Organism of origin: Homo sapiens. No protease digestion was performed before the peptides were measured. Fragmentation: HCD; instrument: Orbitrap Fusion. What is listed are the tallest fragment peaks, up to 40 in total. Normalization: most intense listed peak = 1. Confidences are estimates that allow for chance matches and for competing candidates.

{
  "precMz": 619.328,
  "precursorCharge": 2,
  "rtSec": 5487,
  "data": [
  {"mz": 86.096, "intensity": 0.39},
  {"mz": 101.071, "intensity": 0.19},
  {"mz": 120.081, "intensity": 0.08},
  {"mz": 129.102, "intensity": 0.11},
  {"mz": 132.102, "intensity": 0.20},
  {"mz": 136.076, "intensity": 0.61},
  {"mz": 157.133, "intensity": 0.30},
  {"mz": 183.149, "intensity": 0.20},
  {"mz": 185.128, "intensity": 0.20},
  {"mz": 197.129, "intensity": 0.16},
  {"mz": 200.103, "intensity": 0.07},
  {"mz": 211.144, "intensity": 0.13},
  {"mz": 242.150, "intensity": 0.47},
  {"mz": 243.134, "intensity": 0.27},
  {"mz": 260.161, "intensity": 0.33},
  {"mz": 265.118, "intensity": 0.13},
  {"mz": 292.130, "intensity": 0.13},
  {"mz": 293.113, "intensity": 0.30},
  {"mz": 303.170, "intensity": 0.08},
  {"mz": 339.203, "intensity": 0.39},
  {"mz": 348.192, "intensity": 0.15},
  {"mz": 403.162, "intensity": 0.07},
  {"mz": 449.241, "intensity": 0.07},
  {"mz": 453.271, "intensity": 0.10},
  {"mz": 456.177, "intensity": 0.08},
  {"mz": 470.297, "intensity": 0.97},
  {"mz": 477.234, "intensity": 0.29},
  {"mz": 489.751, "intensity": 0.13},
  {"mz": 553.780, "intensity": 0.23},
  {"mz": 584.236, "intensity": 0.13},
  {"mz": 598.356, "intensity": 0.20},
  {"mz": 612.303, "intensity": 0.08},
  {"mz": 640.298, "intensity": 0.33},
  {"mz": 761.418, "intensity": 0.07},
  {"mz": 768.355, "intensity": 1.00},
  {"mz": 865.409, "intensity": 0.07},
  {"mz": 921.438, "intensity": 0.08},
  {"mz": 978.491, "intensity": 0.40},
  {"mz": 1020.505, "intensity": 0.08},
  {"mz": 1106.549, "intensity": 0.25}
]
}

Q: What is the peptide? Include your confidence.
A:
- ALYEYQPLQI (confidence 0.99)

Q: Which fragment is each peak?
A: 86.10 -> imm L/I, 101.07 -> imm Q, 132.10 -> y1, 136.08 -> imm Y, 157.13 -> a2, 183.15 -> int. PL-CO, 185.13 -> b2, 211.14 -> int. PL, 242.15 -> y2-H2O, 243.13 -> y2-NH3, 260.16 -> y2, 265.12 -> int. YE-CO, 292.13 -> int. YQ, 293.11 -> int. YE, 339.20 -> int. QPL, 348.19 -> b3, 449.24 -> a4, 453.27 -> y4-NH3, 456.18 -> int. YEY, 470.30 -> y4, 477.23 -> b4, 584.24 -> int. YEYQ, 598.36 -> y5, 612.30 -> a5, 640.30 -> b5, 761.42 -> y6, 768.36 -> b6, 865.41 -> b7, 978.49 -> b8, 1106.55 -> b9